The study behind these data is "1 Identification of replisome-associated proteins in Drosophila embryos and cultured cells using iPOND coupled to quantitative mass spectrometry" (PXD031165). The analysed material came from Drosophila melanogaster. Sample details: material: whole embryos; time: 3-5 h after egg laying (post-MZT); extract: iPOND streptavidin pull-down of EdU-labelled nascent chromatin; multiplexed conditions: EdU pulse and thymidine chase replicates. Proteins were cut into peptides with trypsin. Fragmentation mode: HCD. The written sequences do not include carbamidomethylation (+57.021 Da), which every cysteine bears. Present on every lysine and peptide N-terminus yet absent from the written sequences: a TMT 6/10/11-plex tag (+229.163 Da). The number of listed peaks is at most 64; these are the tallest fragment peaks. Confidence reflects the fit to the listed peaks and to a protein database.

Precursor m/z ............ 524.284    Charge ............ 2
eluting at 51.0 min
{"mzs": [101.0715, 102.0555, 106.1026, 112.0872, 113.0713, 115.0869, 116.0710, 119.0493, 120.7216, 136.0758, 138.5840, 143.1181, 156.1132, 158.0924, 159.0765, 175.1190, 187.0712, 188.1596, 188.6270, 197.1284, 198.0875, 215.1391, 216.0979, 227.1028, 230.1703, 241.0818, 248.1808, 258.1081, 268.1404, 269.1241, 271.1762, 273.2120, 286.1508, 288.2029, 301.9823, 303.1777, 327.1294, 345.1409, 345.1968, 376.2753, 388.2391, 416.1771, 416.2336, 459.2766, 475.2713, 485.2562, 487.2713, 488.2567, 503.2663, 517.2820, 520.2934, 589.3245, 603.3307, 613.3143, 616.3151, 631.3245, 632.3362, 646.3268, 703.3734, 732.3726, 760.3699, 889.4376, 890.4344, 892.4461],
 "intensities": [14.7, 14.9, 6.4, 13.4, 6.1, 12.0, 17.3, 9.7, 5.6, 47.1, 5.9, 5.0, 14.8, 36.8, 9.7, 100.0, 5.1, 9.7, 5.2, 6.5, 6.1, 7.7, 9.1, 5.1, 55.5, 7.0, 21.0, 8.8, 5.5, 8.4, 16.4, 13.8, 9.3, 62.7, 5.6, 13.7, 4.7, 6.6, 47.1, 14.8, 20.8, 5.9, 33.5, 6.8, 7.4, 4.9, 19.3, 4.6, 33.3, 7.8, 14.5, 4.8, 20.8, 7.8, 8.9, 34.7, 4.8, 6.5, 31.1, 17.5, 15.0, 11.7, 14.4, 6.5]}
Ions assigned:
175.12 → y1 +R
288.20 → y2 +I
632.34 → y5 +SQE
703.37 → y6 +A
345.20 → b1 +D
416.23 → b2 +A
503.27 → b3 +S
631.32 → b4 +Q
760.37 → b5 +E
158.09 → y1-NH3
271.18 → y2-NH3
485.26 → b3-H2O
613.31 → b4-H2O
388.24 → a2
475.27 → a3
603.33 → a4
732.37 → a5
159.08 → internal-AS
198.09 → internal-SQ-H2O
216.10 → internal-SQ
258.11 → internal-QE
327.13 → internal-SQE-H2O
345.14 → internal-SQE
416.18 → internal-ASQE
101.07 → immonium Q
102.06 → immonium E
112.09 → immonium R-NH3
230.17 → tag ion
Ranked matches: {"DASQEIR": 0.99}
Calculated monoisotopic mass: 1046.5559 Da
Source protein: ATP-dependent DNA helicase Q4 (RecQ4, Q9VSE6)
Location: 39-45
Protein's organism: Drosophila melanogaster